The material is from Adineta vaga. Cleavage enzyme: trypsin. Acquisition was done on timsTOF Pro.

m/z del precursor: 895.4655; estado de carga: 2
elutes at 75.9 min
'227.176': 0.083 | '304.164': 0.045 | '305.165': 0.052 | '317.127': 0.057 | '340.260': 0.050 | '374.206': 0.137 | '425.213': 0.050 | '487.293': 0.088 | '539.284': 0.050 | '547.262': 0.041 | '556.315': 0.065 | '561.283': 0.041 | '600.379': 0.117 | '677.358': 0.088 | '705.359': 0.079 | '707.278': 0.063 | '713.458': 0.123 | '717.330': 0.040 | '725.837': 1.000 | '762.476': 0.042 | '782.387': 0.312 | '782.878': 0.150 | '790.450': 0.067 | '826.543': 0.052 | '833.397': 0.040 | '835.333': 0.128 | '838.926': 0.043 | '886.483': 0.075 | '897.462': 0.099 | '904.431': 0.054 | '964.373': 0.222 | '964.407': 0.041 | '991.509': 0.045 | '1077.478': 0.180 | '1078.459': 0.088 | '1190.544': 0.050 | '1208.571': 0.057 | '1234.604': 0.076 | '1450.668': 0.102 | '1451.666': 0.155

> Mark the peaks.
b2 = 227.176, y2 = 304.164, b3 = 340.260, IPY internal = 374.206, IIPY internal = 487.293, b5 = 600.379, y5 = 707.278, b6 = 713.458, y11-NH3²⁺ = 717.330, y11²⁺ = 725.837, y12²⁺ = 782.387, b7 = 826.543, y6 = 835.333, y13²⁺ = 838.926, y7 = 964.373, y8 = 1077.478, y9 = 1190.544, y11 = 1450.668, y11 isotope = 1451.666

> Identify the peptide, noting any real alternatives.
LIIPYLIEQC[+57.0215]QDER (near certain)

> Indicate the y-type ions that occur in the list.
y2, y5, y6, y7, y8, y9, y11, y12 and y13.